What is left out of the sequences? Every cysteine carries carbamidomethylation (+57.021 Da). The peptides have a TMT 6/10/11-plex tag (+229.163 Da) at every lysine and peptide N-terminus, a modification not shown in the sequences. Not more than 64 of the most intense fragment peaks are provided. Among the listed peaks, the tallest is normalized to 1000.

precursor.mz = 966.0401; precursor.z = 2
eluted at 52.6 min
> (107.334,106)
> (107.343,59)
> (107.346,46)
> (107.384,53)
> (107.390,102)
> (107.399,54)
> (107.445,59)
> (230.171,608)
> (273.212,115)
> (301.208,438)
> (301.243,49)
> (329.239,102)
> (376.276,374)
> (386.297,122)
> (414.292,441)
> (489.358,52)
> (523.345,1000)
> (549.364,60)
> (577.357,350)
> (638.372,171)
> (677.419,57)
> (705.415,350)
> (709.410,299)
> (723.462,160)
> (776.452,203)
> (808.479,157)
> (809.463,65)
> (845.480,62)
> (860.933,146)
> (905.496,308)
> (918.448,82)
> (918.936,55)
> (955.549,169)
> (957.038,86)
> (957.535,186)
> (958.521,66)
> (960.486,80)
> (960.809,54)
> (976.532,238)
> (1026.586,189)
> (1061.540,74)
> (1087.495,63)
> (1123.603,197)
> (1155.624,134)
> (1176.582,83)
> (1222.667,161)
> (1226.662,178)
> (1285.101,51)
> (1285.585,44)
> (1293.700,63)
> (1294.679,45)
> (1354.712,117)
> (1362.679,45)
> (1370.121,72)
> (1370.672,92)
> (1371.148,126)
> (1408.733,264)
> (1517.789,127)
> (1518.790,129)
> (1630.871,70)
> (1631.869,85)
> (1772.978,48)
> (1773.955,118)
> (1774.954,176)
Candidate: ALYQAEAFVADFK (confidence 99%)
Molecular formula: C86[13C]8H141N17[15N]2O24
Monoisotopic mass: 1930.0606 Da
Precursor mass error: +2.6 ppm
Intensity explained: 76%
Cleavages seen: 12 of 12
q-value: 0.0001
Order taken from the database: none
Labelled peaks: tag ion = 230.17, a1 = 273.21, b1 = 301.21, y1 = 376.28, a2 = 386.30, b2 = 414.29, y2 = 523.35, a3 = 549.36, b3 = 577.36, y3 = 638.37, a4 = 677.42, b4 = 705.42, y4 = 709.41, b5 = 776.45, y5 = 808.48, b6 = 905.50, y6 = 955.55, precursor-H2O^2+ = 957.04, precursor-NH3^2+ = 957.54, b7-H2O = 958.52, b7 = 976.53, y7 = 1026.59, b8 = 1123.60, y8 = 1155.62, b9 = 1222.67, y9 = 1226.66, b10 = 1293.70, y10 = 1354.71, b11 = 1408.73, y11 = 1517.79, y11 isotope = 1518.79, y12 = 1630.87, y12 isotope = 1631.87

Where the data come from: Material from Rattus norvegicus was analysed. Recorded for this sample: material: adenohypophysis; multiplexed conditions: negative control and GnRH (gonadorelin) treated. Protease used: trypsin. Instrument and fragmentation method: Q Exactive HF, HCD.